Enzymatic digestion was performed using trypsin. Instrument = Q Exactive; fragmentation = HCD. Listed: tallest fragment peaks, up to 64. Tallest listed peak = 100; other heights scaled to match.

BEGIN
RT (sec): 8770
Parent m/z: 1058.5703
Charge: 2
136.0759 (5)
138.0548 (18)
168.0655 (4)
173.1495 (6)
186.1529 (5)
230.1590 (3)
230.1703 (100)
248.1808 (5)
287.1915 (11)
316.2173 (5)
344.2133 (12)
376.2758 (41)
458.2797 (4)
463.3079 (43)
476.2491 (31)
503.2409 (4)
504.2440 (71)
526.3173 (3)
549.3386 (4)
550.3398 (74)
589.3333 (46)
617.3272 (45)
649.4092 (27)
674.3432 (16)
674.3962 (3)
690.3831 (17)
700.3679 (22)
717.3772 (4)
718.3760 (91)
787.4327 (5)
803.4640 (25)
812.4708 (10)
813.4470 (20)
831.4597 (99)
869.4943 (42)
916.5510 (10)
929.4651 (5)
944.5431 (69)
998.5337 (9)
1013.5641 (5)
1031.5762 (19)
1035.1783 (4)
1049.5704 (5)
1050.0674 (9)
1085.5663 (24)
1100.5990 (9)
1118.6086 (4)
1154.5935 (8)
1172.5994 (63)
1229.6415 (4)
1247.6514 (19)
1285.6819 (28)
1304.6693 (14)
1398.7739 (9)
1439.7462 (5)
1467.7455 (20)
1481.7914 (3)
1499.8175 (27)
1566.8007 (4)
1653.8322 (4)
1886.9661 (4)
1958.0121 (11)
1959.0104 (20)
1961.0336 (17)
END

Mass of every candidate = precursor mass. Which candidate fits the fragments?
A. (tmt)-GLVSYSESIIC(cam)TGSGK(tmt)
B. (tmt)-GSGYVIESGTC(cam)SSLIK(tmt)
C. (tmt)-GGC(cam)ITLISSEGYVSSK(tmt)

C, peptide (tmt)-GGC(cam)ITLISSEGYVSSK(tmt).

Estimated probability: 99%
Interpreted peaks: y1 376.2758 | y2 463.3079 | y3 550.3398 | y4 649.4092 | y5 812.4708 | y6 869.4943 | y7 998.5337 | y8 1085.5663 | y9 1172.5994 | y10 1285.6819 | y11 1398.7739 | y12 1499.8175 | b1 287.1915 | b2 344.2133 | b3 504.2440 | b4 617.3272 | b5 718.3760 | b6 831.4597 | b7 944.5431 | b8 1031.5762 | b9 1118.6086 | b10 1247.6514 | b11 1304.6693 | b12 1467.7455 | b13 1566.8007 | b14 1653.8322 | y9-H2O 1154.5935 | b5-H2O 700.3679 | b6-H2O 813.4470 | b8-H2O 1013.5641 | b9-H2O 1100.5990 | b10-H2O 1229.6415 | a2 316.2173 | a3 476.2491 | a4 589.3333 | a5 690.3831 | a6 803.4640 | a7 916.5510 | a12 1439.7462 | p-H2O++ 1049.5704 | p-NH3++ 1050.0674 | Imm-Y 136.0759 | intact tag 230.1703